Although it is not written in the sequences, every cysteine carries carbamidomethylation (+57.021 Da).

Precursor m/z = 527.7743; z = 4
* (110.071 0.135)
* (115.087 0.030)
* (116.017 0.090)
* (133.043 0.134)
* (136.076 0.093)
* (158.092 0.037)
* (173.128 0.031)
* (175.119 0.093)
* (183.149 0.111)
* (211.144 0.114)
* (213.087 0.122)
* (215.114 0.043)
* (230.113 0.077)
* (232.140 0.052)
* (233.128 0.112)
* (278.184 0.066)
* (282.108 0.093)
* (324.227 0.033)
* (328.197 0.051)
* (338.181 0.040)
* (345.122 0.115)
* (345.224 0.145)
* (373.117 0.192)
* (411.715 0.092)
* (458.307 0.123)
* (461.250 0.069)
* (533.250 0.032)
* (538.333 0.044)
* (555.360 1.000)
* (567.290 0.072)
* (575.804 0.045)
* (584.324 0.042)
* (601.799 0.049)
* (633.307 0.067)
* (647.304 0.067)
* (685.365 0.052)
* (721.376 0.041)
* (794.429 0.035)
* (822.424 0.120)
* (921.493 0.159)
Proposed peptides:
1. VTHSFLHVPDCPYPLLGR: secure, 99%
Calculated monoisotopic mass: 2107.0673 Da; Mass error: +0.4 ppm; Explained intensity: 81%; Neutral mass: 2107.068 Da; Residues whose order the peaks leave open: V1-H3, S4-L6, P9-D10, P12-Y13
Annotated peaks: y1+ at 175.119 | y2+ at 232.140 | y3+ at 345.224 | y4+ at 458.307 | y5+ at 555.360 | y5++ at 278.184 | b3+ at 338.181 | b6+ at 685.365 | b7+ at 822.424 | b7++ at 411.715 | b8+ at 921.493 | b8++ at 461.250 | b10++ at 567.290 | b11++ at 647.304 | y1-NH3+ at 158.092 | y2-NH3+ at 215.114 | y3-NH3+ at 328.197 | y5-NH3+ at 538.333 | a2+ at 173.128 | a7+ at 794.429 | internal-PL-CO at 183.149 | internal-PL at 211.144 | internal-PD at 213.087 | internal-PLL at 324.227 | internal-PDC at 373.117 | immonium H at 110.071 | immonium C(cam) at 133.043 | immonium Y at 136.076

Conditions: Species in the dataset: Homo sapiens and Mus musculus. The enzyme used for digestion was trypsin. For these spectra the fragmentation method was HCD.